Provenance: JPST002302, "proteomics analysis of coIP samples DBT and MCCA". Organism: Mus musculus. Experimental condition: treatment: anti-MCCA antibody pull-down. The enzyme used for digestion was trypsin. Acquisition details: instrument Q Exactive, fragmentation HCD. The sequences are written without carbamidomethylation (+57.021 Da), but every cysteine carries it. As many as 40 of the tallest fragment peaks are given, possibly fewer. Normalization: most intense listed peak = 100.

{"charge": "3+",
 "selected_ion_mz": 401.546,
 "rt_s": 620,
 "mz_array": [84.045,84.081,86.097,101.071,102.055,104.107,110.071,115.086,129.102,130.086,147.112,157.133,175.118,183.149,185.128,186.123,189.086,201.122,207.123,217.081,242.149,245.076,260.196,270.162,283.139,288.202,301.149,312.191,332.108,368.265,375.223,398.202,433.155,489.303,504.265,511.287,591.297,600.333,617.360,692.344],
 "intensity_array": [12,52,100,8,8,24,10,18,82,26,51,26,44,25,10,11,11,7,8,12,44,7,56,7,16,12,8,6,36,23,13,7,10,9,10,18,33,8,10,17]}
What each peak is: 147.112 (y1), 260.196 (y2), 375.223 (y3), 504.265 (y4), 591.297 (y5), 692.344 (y6), 301.149 (b3), 398.202 (b4), 511.287 (b5), 129.102 (y1-H2O), 130.086 (y1-NH3), 283.139 (b3-H2O), 312.191 (PIT internal), 332.108 (SED internal), 433.155 (TSED internal), 84.045 (immonium E-H2O), 84.081 (immonium K-NH3), 86.097 (immonium L/I), 102.055 (immonium E)
Best hit: N[Deamidated]GKPITSEDIK
Confidence: 0.98
Modified residues: deamidation on N1
Calculated monoisotopic mass: 1201.6190 Da
Protein: ATP-dependent 6-phosphofructokinase, muscle type (Pfkm, P47857)
Protein's organism: Mus musculus